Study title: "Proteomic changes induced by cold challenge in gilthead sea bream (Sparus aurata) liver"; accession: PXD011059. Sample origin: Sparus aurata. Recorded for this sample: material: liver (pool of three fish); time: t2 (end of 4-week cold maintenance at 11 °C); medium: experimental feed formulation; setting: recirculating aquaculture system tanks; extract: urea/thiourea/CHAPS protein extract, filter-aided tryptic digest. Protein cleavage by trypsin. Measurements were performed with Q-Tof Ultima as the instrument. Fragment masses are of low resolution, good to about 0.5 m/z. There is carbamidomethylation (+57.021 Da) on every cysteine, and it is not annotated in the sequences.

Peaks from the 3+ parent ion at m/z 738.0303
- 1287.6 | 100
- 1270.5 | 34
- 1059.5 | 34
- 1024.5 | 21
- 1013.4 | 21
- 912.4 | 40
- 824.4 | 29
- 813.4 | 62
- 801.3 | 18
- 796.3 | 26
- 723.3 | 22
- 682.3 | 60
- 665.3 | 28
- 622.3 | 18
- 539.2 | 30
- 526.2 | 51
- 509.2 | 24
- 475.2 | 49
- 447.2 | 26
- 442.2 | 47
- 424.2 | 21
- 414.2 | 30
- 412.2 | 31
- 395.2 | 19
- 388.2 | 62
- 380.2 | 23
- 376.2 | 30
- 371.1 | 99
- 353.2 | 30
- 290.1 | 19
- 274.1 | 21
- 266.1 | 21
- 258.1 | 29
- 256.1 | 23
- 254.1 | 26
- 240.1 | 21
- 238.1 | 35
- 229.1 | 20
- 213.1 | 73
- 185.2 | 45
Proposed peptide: VIISAPSADAPMFVMGVNHQK
How sure: high, 90%
Calculated mass: 2211.1180 Da | Precursor error: -22.1 ppm | Share of listed intensity explained: 45% | Backbone bonds with an ion: 8 of 20 | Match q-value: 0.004 | From protein: Glyceraldehyde-3-phosphate dehydrogenase (GAPDH, A0A671WJL7) | Location: 163-183 | Species: Sparus aurata | Precursor neutral mass: 2211.069 Da | Order not shown by the fragments: V1-I2, I3-A10, P11-M12, G16-V17, H19-K21
Marked peaks:
y3 412.2
y4 526.2
y6 682.3
y7 813.4
y8 912.4
y9 1059.5
y11 1287.6
b2 213.1
y2-NH3 258.1
y4-NH3 509.2
y6-NH3 665.3
y7-NH3 796.3
b4-H2O 395.2
b20-H2O(2+) 1024.5
a2 185.2